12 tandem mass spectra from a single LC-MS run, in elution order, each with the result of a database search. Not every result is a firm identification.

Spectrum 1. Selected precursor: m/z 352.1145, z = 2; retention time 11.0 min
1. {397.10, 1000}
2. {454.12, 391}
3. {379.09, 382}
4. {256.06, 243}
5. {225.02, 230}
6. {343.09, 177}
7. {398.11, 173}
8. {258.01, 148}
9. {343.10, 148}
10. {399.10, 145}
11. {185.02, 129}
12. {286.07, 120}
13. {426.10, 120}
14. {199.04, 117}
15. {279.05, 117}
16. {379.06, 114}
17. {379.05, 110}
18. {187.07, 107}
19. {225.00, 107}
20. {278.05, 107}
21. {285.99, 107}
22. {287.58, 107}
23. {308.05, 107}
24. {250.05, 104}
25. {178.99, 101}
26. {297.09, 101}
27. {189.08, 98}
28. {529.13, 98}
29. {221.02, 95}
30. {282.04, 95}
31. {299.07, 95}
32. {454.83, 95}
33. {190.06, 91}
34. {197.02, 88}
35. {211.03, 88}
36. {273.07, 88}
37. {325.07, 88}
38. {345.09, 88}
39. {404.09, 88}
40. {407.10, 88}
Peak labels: no assignments
Candidates, best first: unassigned

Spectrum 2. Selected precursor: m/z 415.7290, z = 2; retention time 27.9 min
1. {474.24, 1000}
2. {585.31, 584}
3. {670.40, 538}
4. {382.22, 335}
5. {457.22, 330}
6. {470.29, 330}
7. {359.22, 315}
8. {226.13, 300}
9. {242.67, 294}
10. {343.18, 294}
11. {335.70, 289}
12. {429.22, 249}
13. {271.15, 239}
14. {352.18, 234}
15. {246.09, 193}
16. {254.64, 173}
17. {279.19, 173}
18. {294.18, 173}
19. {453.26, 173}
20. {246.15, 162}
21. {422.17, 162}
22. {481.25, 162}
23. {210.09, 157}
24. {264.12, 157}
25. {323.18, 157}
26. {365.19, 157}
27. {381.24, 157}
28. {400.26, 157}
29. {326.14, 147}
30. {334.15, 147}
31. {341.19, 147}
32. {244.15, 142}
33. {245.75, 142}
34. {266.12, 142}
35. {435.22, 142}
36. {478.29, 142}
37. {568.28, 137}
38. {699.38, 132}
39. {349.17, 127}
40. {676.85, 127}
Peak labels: no assignments
Candidates, best first: unidentified

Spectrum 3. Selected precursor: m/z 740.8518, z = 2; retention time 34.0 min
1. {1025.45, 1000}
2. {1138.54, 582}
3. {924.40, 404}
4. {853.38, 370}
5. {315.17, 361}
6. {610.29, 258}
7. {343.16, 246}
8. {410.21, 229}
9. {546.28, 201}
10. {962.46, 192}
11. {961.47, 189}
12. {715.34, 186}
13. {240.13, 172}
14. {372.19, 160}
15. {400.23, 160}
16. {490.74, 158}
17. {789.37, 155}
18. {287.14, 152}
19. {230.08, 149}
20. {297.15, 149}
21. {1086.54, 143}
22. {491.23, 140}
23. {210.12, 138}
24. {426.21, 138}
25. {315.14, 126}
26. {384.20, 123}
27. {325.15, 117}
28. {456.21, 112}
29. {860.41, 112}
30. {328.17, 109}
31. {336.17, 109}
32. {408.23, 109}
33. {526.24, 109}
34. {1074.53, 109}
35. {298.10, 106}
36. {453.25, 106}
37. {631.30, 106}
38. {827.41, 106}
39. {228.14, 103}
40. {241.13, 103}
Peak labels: no assignments
Candidates, best first: no confident match

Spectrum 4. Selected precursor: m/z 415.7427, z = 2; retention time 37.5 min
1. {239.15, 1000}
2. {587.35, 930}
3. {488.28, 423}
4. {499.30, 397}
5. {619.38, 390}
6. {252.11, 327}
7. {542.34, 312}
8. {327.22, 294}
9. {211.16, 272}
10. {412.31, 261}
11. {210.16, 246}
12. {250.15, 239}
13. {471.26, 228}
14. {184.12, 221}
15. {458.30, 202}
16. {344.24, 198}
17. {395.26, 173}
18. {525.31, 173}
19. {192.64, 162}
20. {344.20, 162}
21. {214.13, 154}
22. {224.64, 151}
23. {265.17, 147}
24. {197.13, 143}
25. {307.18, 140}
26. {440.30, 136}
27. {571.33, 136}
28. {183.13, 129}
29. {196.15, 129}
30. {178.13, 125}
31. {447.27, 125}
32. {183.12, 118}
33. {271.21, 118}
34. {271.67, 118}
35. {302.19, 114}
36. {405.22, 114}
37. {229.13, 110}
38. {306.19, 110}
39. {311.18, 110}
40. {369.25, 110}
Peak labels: [(250.15, "b4^2"), (471.26, "y4-NH3"), (488.28, "y4"), (499.30, "b4"), (587.35, "y5")]
Candidates, best first:
* DKVREAI	low

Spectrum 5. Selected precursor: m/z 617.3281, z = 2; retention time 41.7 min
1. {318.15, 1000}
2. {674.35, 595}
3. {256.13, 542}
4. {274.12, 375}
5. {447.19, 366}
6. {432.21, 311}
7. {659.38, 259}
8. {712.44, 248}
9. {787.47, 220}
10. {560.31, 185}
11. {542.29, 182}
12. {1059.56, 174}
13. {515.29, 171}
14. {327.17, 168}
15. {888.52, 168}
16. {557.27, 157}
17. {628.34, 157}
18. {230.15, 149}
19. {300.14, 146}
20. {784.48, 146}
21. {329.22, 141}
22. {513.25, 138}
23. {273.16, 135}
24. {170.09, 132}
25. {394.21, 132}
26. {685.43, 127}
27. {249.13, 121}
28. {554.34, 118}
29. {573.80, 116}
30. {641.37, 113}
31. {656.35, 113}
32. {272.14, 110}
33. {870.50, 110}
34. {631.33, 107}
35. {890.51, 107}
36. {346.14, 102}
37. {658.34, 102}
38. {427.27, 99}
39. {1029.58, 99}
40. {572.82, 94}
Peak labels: no assignments
Candidates, best first: not identified

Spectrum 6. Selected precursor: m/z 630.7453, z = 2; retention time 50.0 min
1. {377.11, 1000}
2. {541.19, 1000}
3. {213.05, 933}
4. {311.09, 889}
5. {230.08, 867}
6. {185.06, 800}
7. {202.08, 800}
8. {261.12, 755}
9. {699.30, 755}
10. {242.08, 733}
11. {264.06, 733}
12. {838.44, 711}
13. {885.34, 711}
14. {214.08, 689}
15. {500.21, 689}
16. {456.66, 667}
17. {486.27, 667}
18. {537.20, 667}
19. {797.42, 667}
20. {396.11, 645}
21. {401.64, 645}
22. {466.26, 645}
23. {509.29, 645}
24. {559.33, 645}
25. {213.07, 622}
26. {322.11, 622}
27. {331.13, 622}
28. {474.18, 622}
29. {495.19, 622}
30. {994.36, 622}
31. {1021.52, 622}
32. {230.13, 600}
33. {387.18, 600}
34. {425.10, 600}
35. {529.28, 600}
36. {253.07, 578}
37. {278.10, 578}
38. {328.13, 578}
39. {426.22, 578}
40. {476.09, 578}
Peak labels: [(202.08, "a2"), (213.05, "b2-NH3"), (230.08, "b2"), (699.30, "y7")]
Candidates, best first:
* DNGSGMC[+45.9877]KAGFAG	low

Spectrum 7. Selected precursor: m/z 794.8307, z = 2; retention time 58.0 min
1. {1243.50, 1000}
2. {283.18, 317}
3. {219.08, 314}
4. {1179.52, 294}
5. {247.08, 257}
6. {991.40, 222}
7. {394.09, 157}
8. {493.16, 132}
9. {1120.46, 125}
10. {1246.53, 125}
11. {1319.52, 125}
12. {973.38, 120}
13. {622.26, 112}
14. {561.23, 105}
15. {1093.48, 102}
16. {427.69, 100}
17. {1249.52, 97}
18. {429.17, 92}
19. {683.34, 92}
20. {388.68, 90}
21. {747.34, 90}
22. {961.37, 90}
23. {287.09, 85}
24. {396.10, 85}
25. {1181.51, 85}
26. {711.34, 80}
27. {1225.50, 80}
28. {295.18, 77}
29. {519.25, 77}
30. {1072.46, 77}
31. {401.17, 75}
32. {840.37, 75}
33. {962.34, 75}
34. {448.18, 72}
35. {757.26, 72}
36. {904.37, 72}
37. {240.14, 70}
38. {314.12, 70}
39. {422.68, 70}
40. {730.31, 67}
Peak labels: [(219.08, "a2"), (247.08, "b2"), (283.18, "int(PGK)"), (396.10, "int(M[+15.9949]C[+45.9877]V)"), (427.69, "b8-H2O^2"), (493.16, "int(PM[+15.9949]C[+45.9877]V)"), (622.26, "y11^2"), (1120.46, "b10"), (1179.52, "y11-CH4SO"), (1225.50, "y11-H2O"), (1243.50, "y11"), (1249.52, "b11"), (1319.52, "b12-NH3")]
Candidates, best first:
* DMVPGKPM[+15.9949]C[+45.9877]VESFS	fairly high

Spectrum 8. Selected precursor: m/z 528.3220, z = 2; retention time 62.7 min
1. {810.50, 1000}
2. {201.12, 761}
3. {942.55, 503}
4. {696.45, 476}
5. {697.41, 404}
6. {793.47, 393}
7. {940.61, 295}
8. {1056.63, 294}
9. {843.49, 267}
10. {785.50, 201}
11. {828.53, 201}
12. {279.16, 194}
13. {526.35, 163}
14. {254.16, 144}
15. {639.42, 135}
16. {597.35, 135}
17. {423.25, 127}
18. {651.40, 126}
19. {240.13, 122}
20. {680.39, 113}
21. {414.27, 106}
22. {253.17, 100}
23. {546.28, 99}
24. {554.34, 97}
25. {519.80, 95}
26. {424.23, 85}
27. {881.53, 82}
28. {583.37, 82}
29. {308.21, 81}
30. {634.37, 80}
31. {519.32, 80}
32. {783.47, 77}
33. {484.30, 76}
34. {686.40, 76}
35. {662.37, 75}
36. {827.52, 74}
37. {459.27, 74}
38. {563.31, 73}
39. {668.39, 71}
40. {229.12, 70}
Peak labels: [(201.12, "a2"), (229.12, "b2"), (414.27, "y7^2"), (519.32, "p-H2O^2"), (519.80, "p-NH3^2"), (526.35, "y4-NH3"), (639.42, "y5-NH3"), (696.45, "y6-NH3"), (810.50, "y7-NH3"), (827.52, "y7"), (940.61, "y8")]
Candidates, best first:
* DINGLRRVL	low

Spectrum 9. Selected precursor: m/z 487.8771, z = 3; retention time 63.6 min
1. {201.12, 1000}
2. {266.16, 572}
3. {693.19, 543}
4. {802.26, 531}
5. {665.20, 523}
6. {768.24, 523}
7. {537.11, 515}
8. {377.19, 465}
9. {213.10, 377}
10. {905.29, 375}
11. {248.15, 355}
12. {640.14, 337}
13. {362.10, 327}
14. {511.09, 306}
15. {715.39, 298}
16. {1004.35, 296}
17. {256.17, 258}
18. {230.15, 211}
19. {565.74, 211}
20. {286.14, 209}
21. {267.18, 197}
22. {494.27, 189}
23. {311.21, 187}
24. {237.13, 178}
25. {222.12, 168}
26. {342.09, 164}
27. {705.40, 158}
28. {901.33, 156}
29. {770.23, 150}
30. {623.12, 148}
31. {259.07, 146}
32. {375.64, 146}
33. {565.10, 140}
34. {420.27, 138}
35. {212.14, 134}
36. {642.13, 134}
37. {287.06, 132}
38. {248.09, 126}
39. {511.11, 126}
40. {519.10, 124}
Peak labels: [(201.12, "a2"), (213.10, "y2"), (362.10, "y3"), (494.27, "int(VHKE)"), (511.09, "y4"), (640.14, "y5"), (768.24, "y6"), (905.29, "y7"), (1004.35, "y8")]
Candidates, best first:
* DLTKVHKEC[+45.9877]C[+45.9877]HG	fairly high

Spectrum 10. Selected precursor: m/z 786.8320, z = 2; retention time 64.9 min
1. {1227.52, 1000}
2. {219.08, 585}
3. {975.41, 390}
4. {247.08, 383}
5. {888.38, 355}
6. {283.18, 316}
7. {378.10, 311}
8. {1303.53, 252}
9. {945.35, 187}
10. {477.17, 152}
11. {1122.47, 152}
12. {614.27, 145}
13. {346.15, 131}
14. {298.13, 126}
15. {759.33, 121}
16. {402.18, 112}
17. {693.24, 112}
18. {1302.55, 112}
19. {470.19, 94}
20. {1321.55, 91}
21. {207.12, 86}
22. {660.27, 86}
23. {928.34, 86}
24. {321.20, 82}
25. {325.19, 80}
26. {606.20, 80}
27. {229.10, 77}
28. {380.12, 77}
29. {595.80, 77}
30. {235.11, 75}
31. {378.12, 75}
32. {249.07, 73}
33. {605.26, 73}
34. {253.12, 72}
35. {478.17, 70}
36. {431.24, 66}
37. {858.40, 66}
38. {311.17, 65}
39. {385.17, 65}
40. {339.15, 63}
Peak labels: [(219.08, "a2"), (229.10, "int(PM)"), (235.11, "y2-H2O"), (247.08, "b2"), (249.07, "int(C[+45.9877]V)"), (253.12, "y2"), (346.15, "b3"), (378.10, "int(PMC[+45.9877])"), (378.12, "int(C[+45.9877]VE)"), (380.12, "int(MC[+45.9877]V)"), (477.17, "int(PMC[+45.9877]V)"), (605.26, "y11-H2O^2"), (614.27, "y11^2"), (693.24, "int(PMC[+45.9877]VES)"), (945.35, "y8"), (1227.52, "y11"), (1302.55, "b12-H2O"), (1303.53, "b12-NH3")]
Candidates, best first:
* DMVPGKPMC[+45.9877]VESFS	fairly high

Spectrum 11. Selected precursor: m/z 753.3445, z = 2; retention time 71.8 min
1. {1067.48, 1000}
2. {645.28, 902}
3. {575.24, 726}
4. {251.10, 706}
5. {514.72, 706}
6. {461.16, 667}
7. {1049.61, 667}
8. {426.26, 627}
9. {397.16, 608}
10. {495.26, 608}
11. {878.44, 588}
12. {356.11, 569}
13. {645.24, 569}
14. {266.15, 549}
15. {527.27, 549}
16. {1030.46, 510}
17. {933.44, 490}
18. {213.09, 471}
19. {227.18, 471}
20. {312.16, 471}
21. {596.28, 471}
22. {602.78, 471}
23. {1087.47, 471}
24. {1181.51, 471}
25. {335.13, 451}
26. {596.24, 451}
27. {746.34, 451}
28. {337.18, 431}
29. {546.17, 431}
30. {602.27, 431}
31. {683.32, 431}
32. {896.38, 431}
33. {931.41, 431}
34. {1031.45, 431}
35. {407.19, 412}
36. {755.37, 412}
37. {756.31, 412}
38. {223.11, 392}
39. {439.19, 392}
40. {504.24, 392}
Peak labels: [(213.09, "b2"), (312.16, "b3"), (461.16, "b4"), (602.27, "y5"), (645.28, "b6"), (755.37, "b7-H2O"), (1067.48, "b9")]
Candidates, best first:
* DPVC[+45.9877]LAKMYYSAV	fairly high

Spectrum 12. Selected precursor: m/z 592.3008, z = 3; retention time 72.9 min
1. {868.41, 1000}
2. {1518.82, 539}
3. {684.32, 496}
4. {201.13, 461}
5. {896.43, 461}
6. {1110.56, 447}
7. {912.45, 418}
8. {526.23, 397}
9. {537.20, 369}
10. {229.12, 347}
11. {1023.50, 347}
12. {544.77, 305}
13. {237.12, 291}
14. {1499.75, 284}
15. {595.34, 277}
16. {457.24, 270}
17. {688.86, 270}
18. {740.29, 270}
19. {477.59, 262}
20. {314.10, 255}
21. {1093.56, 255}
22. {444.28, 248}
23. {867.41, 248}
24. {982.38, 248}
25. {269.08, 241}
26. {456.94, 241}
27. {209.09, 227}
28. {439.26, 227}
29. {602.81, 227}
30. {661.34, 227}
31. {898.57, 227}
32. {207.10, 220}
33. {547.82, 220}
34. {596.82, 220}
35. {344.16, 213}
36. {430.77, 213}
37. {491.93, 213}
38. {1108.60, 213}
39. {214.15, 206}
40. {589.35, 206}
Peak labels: [(201.13, "a2"), (229.12, "b2"), (547.82, "y10^2"), (661.34, "b11-NH3^2"), (1023.50, "b8")]
Candidates, best first:
* DIC[+45.9877]FRTLKLTTPTYG	low

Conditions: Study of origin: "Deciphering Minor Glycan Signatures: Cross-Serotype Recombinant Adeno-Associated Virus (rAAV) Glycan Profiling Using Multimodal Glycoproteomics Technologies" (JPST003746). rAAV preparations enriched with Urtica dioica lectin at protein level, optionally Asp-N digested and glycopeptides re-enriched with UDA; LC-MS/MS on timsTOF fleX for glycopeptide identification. Sample details: organism: adeno-associated virus (recombinant vector); strain: AAV serotype 5; material: purified recombinant AAV vector preparation. Digestion protease: Asp-N. What were the spectra measured on? timsTOF fleX MALDI-2.